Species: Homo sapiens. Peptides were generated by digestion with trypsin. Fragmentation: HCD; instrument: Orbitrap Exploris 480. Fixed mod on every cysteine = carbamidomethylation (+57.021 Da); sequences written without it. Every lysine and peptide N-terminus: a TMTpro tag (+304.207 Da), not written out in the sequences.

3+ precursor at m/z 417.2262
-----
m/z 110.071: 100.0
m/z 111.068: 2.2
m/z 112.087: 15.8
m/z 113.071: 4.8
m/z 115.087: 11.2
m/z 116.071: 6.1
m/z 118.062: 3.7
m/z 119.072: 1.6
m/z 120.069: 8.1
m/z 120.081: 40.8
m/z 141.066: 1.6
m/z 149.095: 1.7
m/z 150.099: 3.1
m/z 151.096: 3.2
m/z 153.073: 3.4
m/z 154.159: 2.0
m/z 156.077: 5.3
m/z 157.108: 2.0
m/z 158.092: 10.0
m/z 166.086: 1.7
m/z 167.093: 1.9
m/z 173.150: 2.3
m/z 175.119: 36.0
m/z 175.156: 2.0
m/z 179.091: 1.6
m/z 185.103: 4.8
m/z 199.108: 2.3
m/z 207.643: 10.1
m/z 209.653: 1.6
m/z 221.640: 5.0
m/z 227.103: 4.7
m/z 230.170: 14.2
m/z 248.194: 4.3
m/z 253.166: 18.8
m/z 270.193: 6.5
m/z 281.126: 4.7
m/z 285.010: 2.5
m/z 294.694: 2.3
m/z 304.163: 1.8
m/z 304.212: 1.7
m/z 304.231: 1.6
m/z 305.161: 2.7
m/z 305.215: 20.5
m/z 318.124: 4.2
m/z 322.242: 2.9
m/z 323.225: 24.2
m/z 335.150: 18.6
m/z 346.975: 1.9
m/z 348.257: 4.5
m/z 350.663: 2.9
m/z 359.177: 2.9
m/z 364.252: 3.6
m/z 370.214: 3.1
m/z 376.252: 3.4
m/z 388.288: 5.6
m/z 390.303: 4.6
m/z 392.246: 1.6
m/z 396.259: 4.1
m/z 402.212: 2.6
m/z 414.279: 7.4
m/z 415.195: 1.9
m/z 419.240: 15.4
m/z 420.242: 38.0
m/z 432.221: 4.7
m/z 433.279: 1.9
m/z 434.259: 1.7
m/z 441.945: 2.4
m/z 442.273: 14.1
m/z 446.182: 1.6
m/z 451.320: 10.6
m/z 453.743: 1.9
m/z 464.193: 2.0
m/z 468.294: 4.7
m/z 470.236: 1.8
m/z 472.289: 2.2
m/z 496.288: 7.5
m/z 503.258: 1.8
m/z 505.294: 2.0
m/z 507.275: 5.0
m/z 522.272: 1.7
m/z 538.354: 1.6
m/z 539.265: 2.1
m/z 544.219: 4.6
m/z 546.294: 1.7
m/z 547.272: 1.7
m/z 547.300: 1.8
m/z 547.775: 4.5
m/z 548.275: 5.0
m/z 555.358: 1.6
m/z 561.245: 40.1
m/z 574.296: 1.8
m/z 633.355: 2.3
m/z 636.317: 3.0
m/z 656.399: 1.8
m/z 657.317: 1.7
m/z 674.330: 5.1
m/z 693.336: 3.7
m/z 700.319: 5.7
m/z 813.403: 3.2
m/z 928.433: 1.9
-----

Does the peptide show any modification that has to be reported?
No reportable modification.

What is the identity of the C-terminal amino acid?
Arginine (R)

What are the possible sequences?
DIRPECR - 0.99

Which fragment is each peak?
y1 = 175.119, y2 = 335.150, y3 = 464.193, y4 = 561.245, y4++ = 281.126, y5++ = 359.177, b1 = 420.242, y1-H2O = 157.108, y1-NH3 = 158.092, y2-NH3 = 318.124, y3-H2O = 446.182, y4-NH3 = 544.219, y5-NH3 = 700.319, y5-NH3++ = 350.663, y6-NH3 = 813.403, a1 = 392.246, internal IRPE = 496.288, imm R-NH3 = 112.087, whole tag = 305.215

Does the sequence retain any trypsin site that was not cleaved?
No, none.

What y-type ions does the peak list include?
y1, y2, y3, y4 and y5.